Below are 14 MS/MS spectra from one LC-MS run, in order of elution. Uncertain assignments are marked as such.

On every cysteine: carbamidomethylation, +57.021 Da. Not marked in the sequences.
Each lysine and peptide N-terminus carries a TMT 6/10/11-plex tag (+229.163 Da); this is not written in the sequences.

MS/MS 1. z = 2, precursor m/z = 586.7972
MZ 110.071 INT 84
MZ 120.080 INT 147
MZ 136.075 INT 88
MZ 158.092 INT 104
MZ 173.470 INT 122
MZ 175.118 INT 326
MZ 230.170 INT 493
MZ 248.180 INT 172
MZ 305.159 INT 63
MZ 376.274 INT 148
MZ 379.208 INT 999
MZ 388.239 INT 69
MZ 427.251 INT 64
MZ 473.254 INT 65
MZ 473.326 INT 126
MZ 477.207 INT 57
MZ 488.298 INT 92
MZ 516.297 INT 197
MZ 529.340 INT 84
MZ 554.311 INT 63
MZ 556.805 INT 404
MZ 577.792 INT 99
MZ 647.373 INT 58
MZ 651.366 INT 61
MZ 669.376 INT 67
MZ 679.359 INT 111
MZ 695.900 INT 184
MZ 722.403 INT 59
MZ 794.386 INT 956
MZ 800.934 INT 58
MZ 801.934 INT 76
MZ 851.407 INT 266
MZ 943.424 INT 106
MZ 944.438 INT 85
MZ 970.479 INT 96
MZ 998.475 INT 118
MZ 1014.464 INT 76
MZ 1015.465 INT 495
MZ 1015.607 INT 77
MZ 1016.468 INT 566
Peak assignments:
- 175.12: y1 +R
- 379.21: y3 +GF
- 388.24: b2 +GT
- 516.30: b3 +Q
- 679.36: b4 +Y
- 794.39: b5 +N(deam)
- 851.41: b6 +G
- 998.48: b7 +F
- 158.09: y1-NH3
- 305.16: y2-NH3
- 477.21: y4-NH3
- 488.30: a3
- 651.37: a4
- 970.48: a7
- 577.79: prec-H2O++
- 120.08: imm. F
- 136.08: imm. Y
- 230.17: tag ion
Proposed peptide: GTQYN(deam)GFR (almost certain)
Mods: deamidation on N5
Formula: C49[13C]4H78N13[15N]O16
Matched intensity: 57%
Source protein: Calcium channel YVC1-like C-terminal transmembrane domain-containing protein (CTHT_0036450, G0S7D3)
Location: 597-604

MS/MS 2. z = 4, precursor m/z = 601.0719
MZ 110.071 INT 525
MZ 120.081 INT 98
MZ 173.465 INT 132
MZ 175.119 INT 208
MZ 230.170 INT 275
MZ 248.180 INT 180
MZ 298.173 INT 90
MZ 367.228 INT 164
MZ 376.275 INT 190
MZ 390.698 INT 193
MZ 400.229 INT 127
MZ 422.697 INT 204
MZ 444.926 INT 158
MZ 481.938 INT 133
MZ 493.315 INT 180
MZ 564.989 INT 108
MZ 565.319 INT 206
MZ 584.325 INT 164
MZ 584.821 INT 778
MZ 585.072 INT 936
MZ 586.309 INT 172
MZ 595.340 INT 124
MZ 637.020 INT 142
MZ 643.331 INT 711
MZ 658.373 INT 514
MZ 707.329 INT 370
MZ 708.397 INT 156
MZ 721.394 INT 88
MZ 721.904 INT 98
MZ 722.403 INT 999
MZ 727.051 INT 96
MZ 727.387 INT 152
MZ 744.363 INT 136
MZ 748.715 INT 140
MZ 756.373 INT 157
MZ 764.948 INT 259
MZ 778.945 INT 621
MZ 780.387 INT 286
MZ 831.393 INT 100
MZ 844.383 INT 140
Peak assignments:
- 175.12: y1 +R
- 707.33: y6
- 844.38: y7 +H
- 422.70: y7++
- 367.23: b1 +H
- 595.34: b3 +VE
- 298.17: b3++
- 658.37: b7++
- 722.40: b8++ +Q
- 481.94: b8+++
- 778.95: b9++ +I
- 565.32: b10+++ +H
- 584.33: b11+++ +G
- 400.23: y4-CH4SO
- 586.31: y5-CH4SO
- 643.33: y6-CH4SO
- 780.39: y7-CH4SO
- 390.70: y7-CH4SO++
- 584.82: prec-CH4SO++++
- 110.07: imm. H
- 120.08: imm. F
- 230.17: tag ion
- 585.07: prec-CH4SO++++ iso1
Proposed peptide: HVETFKDQIHGWM(ox)AAR selected as M+1 (highly likely)
Mods: oxidation on M13
Formula: C102[13C]8H168N28[15N]2O28S
Matched intensity: 76%
Source protein: Dienelactone hydrolase domain-containing protein (CTHT_0013300, G0S1E4)
Location: 299-314

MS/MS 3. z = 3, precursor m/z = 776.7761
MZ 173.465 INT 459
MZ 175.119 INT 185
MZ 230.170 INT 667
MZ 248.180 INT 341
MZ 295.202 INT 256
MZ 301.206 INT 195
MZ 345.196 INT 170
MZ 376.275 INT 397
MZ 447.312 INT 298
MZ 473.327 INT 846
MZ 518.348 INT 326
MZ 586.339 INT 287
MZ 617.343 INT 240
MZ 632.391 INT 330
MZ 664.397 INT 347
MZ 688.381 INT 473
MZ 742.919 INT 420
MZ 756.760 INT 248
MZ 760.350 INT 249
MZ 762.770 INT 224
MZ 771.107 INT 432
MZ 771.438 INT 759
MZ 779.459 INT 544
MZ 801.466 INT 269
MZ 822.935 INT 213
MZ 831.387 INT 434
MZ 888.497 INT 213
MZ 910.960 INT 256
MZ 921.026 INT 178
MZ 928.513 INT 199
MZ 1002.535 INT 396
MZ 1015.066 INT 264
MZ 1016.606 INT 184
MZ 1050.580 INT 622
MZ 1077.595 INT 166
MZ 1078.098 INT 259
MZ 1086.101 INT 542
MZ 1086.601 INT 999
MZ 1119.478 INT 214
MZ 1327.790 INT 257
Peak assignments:
- 376.28: y1 +K
- 473.33: y2 +P
- 345.20: b1 +D
- 586.34: b7++
- 742.92: b10++ +VVD
- 822.94: b11++ +C
- 230.17: tag ion
Proposed peptide: DSPGKVEVVDCPIPK selected as M+1 (more likely than not)

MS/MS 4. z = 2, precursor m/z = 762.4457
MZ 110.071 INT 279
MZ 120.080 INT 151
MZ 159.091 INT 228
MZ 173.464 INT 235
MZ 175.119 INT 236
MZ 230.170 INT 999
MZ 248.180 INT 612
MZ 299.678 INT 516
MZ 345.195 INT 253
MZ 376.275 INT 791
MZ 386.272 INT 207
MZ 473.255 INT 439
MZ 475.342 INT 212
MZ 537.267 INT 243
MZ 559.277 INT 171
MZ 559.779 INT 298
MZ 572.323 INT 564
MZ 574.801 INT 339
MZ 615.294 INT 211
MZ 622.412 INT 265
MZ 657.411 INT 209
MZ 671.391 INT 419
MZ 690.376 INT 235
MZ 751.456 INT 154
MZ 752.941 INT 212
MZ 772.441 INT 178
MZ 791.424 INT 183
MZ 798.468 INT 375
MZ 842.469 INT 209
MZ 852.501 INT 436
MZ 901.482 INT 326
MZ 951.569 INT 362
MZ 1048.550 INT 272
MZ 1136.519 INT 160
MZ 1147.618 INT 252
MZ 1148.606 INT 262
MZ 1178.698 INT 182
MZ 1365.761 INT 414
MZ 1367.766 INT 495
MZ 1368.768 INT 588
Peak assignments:
- 376.28: y1 +K
- 475.34: y2 +V
- 622.41: y3 +F
- 751.46: y4 +E
- 852.50: y5 +T
- 951.57: y6 +V
- 1178.70: y9 +GAV
- 345.20: b1 +D
- 473.26: b3 +GA
- 572.32: b4 +V
- 671.39: b5 +V
- 772.44: b6 +T
- 901.48: b7 +E
- 1048.55: b8 +F
- 1147.62: b9 +V
- 752.94: prec-H2O++
- 120.08: imm. F
- 230.17: tag ion
Proposed peptide: DGAVVTEFVK selected as M+1 (almost certain)
Mods: only the fixed ones
Formula: C64[13C]8H117N13[15N]2O20
Matched intensity: 49%
Source protein: WD40 repeat-containing protein (CTHT_0069670, G0SHD8)
Location: 194-203

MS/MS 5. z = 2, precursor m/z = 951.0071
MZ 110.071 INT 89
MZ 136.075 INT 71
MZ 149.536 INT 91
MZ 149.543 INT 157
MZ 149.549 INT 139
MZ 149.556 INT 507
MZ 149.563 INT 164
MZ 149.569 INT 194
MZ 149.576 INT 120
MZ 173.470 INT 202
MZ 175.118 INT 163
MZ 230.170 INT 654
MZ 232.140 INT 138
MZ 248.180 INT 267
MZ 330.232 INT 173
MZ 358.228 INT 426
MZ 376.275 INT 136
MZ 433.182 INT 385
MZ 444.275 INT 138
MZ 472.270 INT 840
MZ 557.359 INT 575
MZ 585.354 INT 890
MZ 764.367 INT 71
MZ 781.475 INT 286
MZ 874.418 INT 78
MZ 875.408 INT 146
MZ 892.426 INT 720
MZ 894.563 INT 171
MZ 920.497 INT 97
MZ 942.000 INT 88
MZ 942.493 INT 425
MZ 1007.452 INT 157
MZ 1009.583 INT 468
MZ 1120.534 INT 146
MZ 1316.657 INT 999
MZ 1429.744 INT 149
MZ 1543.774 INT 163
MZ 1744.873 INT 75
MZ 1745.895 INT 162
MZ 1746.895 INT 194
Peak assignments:
- 175.12: y1 +R
- 232.14: y2 +G
- 764.37: y6
- 892.43: y7 +Q
- 1007.45: y8 +D
- 1120.53: y9 +I
- 1316.66: y11 +PV
- 1429.74: y12 +L
- 1543.77: y13 +N
- 358.23: b1 +Q
- 472.27: b2 +N
- 585.35: b3 +L
- 781.48: b5 +PV
- 894.56: b6 +I
- 1009.58: b7 +D
- 433.18: y3-NH3
- 874.42: y7-H2O
- 330.23: a1
- 444.28: a2
- 557.36: a3
- 942.00: prec-H2O++
- 942.49: prec-NH3++
- 230.17: tag ion
Proposed peptide: QNLPVIDQSNLW(diox)GR (highly likely)
Mods: dioxidation on W12
Formula: C80[13C]4H134N23[15N]O26
Matched intensity: 75%
Source protein: Putative woronin body protein (CTHT_0014000, G0S1L2)
Location: 478-491

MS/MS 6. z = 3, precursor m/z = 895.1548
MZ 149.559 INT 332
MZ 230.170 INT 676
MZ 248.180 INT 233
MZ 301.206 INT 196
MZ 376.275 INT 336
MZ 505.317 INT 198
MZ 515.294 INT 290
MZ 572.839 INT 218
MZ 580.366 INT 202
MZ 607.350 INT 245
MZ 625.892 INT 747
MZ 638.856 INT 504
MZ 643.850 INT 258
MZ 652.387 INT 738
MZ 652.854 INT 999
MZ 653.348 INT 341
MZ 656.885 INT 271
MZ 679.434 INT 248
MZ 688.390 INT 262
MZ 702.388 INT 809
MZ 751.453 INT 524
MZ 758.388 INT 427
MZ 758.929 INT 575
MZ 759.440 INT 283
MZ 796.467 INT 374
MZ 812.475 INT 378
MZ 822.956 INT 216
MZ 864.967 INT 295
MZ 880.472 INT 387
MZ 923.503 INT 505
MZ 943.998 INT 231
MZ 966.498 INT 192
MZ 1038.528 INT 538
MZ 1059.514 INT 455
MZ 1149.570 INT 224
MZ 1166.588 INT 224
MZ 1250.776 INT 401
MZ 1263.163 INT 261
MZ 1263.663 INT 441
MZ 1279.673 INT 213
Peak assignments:
- 796.47: y8
- 1250.78: y10 +PK
- 625.89: y10++
- 812.48: y13++ +MLE
- 301.21: b1 +A
- 758.39: b6
- 1059.51: b9 +VSD
- 944.00: b14++
- 230.17: tag ion
Proposed peptide: AVDAGDVSDMLEPKPAGPSVLR selected as M+1 (highly likely)
Mods: only the fixed ones
Formula: C111[13C]8H198N28[15N]2O37S
Matched intensity: 25%
Source protein: Uncharacterized protein (CTHT_0060120, G0SEY3)
Location: 171-192

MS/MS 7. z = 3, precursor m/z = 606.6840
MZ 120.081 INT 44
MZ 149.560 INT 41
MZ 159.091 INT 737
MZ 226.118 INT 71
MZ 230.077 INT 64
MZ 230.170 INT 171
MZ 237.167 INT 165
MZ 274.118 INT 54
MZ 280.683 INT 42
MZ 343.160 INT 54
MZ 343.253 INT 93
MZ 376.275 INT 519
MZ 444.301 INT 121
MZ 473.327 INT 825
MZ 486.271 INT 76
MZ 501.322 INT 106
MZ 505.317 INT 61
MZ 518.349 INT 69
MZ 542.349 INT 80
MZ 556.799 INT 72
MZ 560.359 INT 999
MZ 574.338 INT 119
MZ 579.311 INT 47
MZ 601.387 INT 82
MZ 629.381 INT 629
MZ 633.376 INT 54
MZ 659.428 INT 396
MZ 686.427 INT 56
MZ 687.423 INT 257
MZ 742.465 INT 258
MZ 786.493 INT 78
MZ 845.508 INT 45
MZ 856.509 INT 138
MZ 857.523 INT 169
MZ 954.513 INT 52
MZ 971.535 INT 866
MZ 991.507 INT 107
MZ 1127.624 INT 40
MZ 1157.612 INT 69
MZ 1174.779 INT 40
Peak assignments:
- 376.28: y1 +K
- 473.33: y2 +P
- 237.17: y2++
- 560.36: y3 +S
- 280.68: y3++
- 659.43: y4 +V
- 845.51: y5 +W
- 343.25: b1 +L
- 444.30: b2 +T
- 501.32: b3 +G
- 629.38: b4 +Q
- 742.47: b5 +L
- 856.51: b6 +N
- 971.54: b7 +D
- 1157.61: b8 +W
- 542.35: y3-H2O
- 954.51: b7-NH3
- 601.39: a4
- 230.08: int. ND
- 343.16: int. LND
- 159.09: imm. W
- 230.17: tag ion
Proposed peptide: LTGQLNDWVSPK selected as M+2 (almost certain)
Mods: only the fixed ones
Formula: C77[13C]8H136N18[15N]2O23
Matched intensity: 82%
Source protein: Aconitate hydratase, mitochondrial (CTHT_0062780, G0SE79)
Location: 244-255

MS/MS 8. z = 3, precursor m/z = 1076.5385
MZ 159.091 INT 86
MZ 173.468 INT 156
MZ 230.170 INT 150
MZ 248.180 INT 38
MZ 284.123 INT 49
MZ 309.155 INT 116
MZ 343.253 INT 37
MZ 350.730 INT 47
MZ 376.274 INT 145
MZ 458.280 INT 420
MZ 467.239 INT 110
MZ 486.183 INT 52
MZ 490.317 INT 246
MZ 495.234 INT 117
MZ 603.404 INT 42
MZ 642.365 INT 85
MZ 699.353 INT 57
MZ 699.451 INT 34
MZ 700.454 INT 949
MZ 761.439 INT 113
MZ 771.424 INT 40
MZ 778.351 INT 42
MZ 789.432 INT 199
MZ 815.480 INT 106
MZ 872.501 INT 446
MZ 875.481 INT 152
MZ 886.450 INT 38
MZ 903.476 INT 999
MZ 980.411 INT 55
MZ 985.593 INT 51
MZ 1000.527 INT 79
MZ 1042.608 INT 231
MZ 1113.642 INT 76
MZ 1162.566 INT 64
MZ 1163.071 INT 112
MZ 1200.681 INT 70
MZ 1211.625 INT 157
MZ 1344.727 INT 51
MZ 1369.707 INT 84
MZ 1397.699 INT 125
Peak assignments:
- 376.27: y1 +K
- 490.32: y2 +N
- 603.40: y3 +I
- 700.45: y4 +P
- 350.73: y4++
- 815.48: y5 +D
- 872.50: y6 +G
- 985.59: y7 +I
- 1042.61: y8 +G
- 1113.64: y9 +A
- 1200.68: y10 +S
- 1344.73: y12 +GS
- 1162.57: y21++
- 343.25: b1 +L
- 458.28: b2 +D
- 642.37: b4 +PS
- 789.43: b5 +F
- 903.48: b6 +N
- 1000.53: b7 +P
- 1211.63: b9 +PN
- 1397.70: b10 +W
- 771.42: b5-H2O
- 886.45: b6-NH3
- 761.44: a5
- 875.48: a6
- 1369.71: a10
- 284.12: int. PAD
- 309.16: int. NPP
- 486.18: int. PADSD
- 495.23: int. PPNW
- 159.09: imm. W
- 230.17: tag ion
- 1163.07: y21++ iso1
Proposed peptide: LDPSFNPPNWPADSDGSSAGIGDPINK selected as M+1 (almost certain)
Mods: only the fixed ones
Formula: C137[13C]8H218N34[15N]2O47
Matched intensity: 92%
Source protein: DUF1996 domain-containing protein (CTHT_0027450, G0S751)
Location: 168-194

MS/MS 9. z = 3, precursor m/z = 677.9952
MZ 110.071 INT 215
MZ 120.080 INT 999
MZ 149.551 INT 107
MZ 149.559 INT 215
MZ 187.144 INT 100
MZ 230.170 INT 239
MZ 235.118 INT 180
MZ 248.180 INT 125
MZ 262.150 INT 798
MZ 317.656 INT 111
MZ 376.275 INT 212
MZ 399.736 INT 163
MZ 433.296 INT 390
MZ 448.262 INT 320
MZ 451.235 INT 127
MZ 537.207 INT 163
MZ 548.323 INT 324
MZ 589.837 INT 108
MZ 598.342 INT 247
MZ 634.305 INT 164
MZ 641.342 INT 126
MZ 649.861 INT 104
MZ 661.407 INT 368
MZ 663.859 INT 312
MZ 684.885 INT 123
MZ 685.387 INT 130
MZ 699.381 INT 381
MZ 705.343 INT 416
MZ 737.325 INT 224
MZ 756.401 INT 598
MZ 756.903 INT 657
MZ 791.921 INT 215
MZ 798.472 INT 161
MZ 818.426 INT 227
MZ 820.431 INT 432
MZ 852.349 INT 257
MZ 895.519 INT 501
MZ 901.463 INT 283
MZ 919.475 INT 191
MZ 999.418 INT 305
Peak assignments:
- 262.15: y2 +SR
- 537.21: y4 +CN(deam)
- 737.33: y6 +SI
- 852.35: y7 +D
- 999.42: y8 +F
- 634.31: b3 +M(ox)QE
- 705.34: b4 +A
- 818.43: b5 +L
- 919.48: b6 +T
- 641.34: b4-CH4SO
- 901.46: b6-H2O
- 120.08: imm. F
- 230.17: tag ion
Proposed peptide: M(ox)QEALTLFDSICN(deam)SR selected as M+1 (about even)

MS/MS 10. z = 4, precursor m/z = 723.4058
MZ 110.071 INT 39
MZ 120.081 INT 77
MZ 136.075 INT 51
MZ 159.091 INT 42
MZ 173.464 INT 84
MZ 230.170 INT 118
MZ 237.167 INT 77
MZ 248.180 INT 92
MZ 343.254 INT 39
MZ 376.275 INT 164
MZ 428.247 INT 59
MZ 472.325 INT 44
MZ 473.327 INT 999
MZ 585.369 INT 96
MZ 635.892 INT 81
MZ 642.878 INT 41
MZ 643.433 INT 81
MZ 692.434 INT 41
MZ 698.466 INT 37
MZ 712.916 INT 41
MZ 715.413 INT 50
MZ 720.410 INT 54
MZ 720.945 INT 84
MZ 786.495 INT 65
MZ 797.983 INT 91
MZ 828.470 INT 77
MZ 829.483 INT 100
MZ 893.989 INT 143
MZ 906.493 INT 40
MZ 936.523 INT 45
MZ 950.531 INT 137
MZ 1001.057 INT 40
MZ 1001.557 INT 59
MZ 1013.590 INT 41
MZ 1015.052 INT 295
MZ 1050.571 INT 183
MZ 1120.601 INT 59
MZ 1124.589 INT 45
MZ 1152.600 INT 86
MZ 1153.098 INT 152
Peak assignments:
- 376.28: y1 +K
- 473.33: y2 +P
- 237.17: y2++
- 643.43: y4 +GL
- 343.25: b1 +L
- 698.47: b4 +IEI
- 1013.59: b8
- 828.47: b13++
- 893.99: b14++ +M
- 950.53: b15++ +L
- 1015.05: b16++ +E
- 1050.57: b17++ +A
- 1152.60: b19++ +M(ox)G
- 120.08: imm. F
- 230.17: tag ion
- 1153.10: b19++ iso1
Proposed peptide: LIEIGNSGIFRPEMLEAM(ox)GLPK selected as M+1 (almost certain)
Mods: oxidation on M18
Formula: C124[13C]8H219N29[15N]2O36S2
Matched intensity: 65%
Source protein: Phenylalanine--tRNA ligase alpha subunit (CTHT_0027130, G0S6W7)
Location: 423-444

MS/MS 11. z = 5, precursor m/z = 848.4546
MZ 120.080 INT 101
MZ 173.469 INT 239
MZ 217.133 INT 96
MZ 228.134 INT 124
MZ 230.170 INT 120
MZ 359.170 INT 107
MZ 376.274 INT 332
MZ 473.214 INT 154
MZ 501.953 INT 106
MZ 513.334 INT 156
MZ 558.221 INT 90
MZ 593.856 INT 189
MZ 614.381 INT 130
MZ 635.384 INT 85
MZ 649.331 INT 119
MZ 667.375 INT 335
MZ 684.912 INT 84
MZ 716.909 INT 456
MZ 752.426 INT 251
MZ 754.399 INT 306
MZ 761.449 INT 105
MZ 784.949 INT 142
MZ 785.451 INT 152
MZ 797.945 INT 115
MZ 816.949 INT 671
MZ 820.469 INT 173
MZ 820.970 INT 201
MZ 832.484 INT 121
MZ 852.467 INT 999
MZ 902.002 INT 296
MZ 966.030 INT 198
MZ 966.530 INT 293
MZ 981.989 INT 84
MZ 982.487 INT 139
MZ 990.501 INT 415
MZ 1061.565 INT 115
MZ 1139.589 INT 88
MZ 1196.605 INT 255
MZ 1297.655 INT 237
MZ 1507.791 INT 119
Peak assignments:
- 376.27: y1 +K
- 513.33: y2 +H
- 614.38: y3 +T
- 761.45: y4 +F
- 832.48: y5 +A
- 1139.59: y7 +FC
- 1196.61: y8 +G
- 1297.66: y9 +T
- 649.33: y9++
- 1507.79: y11 +PI
- 754.40: y11++
- 990.50: y15++
- 593.86: b6++
- 667.38: b7++ +M(ox)
- 716.91: b8++ +V
- 752.43: b9++ +A
- 816.95: b10++ +E
- 852.47: b11++ +A
- 902.00: b12++ +V
- 966.03: b13++ +Q
- 981.99: y15-NH3++
- 228.13: int. VQ
- 359.17: int. PFN
- 473.21: int. PFNN
- 120.08: imm. F
- 230.17: tag ion
- 966.53: b13++ iso1
- 982.49: y15-NH3++ iso1
Proposed peptide: LKEIEDM(ox)VAEAVQINVPFNNPITGFCAFTHK selected as M+2 (highly likely)
Mods: oxidation on M7
Formula: C183[13C]12H306N43[15N]3O54S2
Matched intensity: 81%
Source protein: homocitrate synthase (CTHT_0044760, G0S969)
Location: 291-321

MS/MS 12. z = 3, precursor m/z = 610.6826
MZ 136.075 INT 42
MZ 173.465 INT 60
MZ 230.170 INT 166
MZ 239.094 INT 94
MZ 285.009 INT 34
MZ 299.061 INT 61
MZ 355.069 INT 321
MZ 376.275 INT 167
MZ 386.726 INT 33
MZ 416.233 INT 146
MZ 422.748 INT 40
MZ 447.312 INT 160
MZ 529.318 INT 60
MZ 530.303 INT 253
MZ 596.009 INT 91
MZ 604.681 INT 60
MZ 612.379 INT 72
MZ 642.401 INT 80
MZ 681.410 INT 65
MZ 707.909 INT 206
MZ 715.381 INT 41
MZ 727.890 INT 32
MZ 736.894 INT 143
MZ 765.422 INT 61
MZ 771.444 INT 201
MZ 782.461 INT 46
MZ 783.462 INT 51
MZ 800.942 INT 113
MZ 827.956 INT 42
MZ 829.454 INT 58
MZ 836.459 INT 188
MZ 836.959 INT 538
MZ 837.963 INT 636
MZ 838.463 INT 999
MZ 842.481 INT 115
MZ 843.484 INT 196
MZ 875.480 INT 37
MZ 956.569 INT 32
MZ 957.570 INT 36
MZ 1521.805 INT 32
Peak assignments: none
Proposed peptide: unidentified

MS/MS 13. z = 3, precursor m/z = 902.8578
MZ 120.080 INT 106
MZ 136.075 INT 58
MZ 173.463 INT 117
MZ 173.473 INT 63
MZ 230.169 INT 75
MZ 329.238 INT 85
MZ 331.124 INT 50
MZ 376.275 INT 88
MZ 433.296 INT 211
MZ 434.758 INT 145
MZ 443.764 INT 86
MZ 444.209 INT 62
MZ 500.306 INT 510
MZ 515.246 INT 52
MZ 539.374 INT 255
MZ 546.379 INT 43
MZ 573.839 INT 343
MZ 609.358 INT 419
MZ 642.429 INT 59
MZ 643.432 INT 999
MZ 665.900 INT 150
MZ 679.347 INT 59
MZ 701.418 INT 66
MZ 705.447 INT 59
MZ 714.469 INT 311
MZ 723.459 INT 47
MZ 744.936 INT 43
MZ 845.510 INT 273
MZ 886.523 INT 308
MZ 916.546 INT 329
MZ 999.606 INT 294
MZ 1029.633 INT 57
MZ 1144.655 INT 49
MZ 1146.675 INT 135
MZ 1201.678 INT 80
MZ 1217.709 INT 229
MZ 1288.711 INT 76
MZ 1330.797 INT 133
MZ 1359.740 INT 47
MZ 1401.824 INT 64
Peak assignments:
- 376.28: y1 +K
- 433.30: y2 +G
- 546.38: y3 +I
- 643.43: y4 +P
- 714.47: y5 +A
- 329.24: b1 +V
- 539.37: b3 +PI
- 723.46: b5 +PS
- 886.52: b6 +Y
- 999.61: b7 +L
- 1146.68: b8 +F
- 1217.71: b9 +A
- 1330.80: b10 +L
- 1401.82: b11 +A
- 705.45: b5-H2O
- 331.12: int. ASGD
- 679.35: int. PSYLFA
- 120.08: imm. F
- 136.08: imm. Y
- 230.17: tag ion
Proposed peptide: VPIPSYLFALASGDIAM(ox)APIGK selected as M+1 (highly likely)
Mods: oxidation on M17
Formula: C121[13C]8H207N25[15N]2O33S
Matched intensity: 54%
Source protein: Peptidase M1 leukotriene A4 hydrolase/aminopeptidase C-terminal domain-containing protein (CTHT_0062520, G0SE57)
Location: 193-214

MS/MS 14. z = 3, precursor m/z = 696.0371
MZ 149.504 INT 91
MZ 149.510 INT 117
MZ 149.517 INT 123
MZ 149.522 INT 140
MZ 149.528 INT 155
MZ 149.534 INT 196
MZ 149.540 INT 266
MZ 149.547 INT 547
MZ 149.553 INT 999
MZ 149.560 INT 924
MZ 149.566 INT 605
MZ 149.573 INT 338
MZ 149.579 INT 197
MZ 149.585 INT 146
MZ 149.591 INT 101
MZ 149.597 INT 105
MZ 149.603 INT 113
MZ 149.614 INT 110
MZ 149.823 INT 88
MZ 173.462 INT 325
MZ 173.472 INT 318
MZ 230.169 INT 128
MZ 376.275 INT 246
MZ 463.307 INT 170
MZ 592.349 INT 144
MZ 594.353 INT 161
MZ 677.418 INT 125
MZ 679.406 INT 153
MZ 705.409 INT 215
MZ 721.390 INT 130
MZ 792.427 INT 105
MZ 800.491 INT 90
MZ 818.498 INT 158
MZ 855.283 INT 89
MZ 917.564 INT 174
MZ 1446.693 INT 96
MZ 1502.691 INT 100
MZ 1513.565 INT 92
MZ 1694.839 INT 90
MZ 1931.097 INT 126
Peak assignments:
- 376.28: y1 +K
- 463.31: y2 +S
- 592.35: y3 +E
- 721.39: y4 +E
- 792.43: y5 +A
- 705.41: b5
- 818.50: b6 +I
- 917.56: b7 +V
- 800.49: b6-H2O
- 677.42: a5
- 230.17: tag ion
Proposed peptide: IGAFSIVCESAEESK selected as M+1 (almost certain)
Mods: only the fixed ones
Formula: C85[13C]8H151N19[15N]2O30S
Matched intensity: 20%
Source protein: Aspartate aminotransferase (CTHT_0000600, G0RYU4)
Location: 279-293

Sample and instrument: Biological source: Thermochaetoides thermophila. Recorded for this sample: strain: CGMCC 3.17990; material: mycelium; medium: CCM medium; time: 3 days growth; temperature: 30, 50 and 55 °C mixed in one TMT set; fraction: 16. Enzyme used for proteolysis: trypsin. The peptide ions were fragmented by HCD; the mass spectrometer was Q Exactive Plus.